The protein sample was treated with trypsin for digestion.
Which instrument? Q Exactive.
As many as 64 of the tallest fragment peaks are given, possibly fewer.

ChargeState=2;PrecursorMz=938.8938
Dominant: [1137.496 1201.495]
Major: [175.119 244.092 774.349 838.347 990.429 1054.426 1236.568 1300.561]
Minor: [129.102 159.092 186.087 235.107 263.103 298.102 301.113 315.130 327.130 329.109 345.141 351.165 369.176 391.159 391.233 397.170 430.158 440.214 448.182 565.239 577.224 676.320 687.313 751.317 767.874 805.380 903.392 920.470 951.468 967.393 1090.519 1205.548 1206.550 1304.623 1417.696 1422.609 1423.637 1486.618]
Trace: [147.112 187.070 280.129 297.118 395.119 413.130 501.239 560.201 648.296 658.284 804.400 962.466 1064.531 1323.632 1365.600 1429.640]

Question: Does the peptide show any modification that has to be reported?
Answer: The answer is yes: oxidation on M13.

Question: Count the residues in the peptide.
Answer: 15 amino acid residues.

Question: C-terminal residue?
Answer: Arginine, R.

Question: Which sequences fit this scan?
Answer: FDQGEVFSESWNM[Oxidation]ER
Confidence in the match: 99%
Also possible: -

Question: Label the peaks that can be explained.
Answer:
imm W	159.092
y1	175.119
a2	235.107
b2	263.103
int. QGE-H2O	297.118
int. DQG	301.113
int. QGE	315.130
b3	391.159
int. DQGE	430.158
b4	448.182
y4-CH4SO	501.239
b5-NH3	560.201
y4	565.239
b5	577.224
b6-H2O	658.284
y5	751.317
y6-CH4SO	774.349
y6	838.347
y7-CH4SO	903.392
y7	967.393
y8-CH4SO	990.429
y8	1054.426
y9-CH4SO	1137.496
y9	1201.495
y10-CH4SO	1236.568
y10	1300.561
y11-CH4SO	1365.600
y12	1486.618

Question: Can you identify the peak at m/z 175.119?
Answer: The signal at m/z 175.119 corresponds to y1, namely the last residue (R), charge 1+.

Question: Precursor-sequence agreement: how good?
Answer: theoretical_mz=938.8940; error=-0.2 ppm.